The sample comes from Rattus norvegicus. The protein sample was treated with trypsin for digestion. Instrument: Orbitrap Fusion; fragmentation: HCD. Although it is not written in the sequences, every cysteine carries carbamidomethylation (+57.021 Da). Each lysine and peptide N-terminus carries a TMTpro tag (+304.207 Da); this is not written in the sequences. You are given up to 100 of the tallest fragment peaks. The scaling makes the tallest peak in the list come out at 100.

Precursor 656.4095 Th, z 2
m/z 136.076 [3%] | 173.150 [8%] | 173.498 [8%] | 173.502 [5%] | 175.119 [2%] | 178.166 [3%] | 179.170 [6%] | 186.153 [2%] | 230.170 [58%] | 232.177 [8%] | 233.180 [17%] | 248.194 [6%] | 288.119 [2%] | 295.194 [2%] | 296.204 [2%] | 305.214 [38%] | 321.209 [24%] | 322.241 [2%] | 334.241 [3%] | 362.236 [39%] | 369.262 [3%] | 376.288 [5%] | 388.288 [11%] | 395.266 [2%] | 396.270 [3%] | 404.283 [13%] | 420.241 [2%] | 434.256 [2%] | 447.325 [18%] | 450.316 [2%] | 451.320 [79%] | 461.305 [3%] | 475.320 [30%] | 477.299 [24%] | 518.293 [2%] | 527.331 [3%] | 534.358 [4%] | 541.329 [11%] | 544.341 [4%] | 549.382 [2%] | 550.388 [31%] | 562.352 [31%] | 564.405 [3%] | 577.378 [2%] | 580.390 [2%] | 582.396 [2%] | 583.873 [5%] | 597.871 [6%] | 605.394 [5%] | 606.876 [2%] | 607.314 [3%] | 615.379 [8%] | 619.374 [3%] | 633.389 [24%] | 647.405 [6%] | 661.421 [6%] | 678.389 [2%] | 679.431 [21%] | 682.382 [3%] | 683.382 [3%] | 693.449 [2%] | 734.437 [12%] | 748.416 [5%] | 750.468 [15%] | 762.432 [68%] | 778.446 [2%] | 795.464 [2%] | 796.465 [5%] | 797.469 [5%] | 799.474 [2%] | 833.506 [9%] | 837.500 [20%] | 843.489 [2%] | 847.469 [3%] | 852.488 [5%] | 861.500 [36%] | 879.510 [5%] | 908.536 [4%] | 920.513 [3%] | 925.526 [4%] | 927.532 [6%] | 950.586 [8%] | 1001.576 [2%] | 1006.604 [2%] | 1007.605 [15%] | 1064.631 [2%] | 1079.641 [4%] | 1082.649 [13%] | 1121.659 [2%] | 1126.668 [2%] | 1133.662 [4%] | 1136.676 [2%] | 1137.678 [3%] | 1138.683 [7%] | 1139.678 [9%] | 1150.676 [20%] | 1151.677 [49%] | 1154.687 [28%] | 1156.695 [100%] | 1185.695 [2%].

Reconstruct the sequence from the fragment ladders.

For precursor m/z 656.4095 and charge 2+: neutral mass 1310.804 Da.

y-ion ladder, read starting at the C-terminus, from H2O plus a proton (19.018):
y1 451.320: +432.302 = K(+304.21)
y2 564.405: +113.085 = L/I
y3 693.449: +129.044 = E
y4 750.468: +57.019 = G
y5 837.500: +87.032 = S
y6 908.536: +71.036 = A
The last y ion falls 403.28 short of MH+, which corresponds to V with the terminal +304.21

With a proton (1.007) as the starting point, the b ladder from the N-terminus reads:
b1 404.283: +403.276 = V with the terminal +304.21
b2 475.320: +71.037 = A
b3 562.352: +87.032 = S
b4 619.374: +57.022 = G
b5 748.416: +129.042 = E
b6 861.500: +113.084 = L/I
(MH+ - H2O) less the final b ion: 432.30 = K(+304.21)

Record: peptide VASGELK, matched; mass 1310.805 Da, calculated. The ladders do not distinguish L from I.

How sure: confident, 99%
Interpreted peaks: 305.214 [cleaved tag], 376.288 [a1], 404.283 [b1], 447.325 [a2], 451.320 [y1], 475.320 [b2], 534.358 [a3], 544.341 [b3-H2O], 562.352 [b3], 564.405 [y2], 619.374 [b4], 647.405 [p-H2O++], 693.449 [y3], 748.416 [b5], 750.468 [y4], 833.506 [a6], 837.500 [y5], 843.489 [b6-H2O], 861.500 [b6], 908.536 [y6]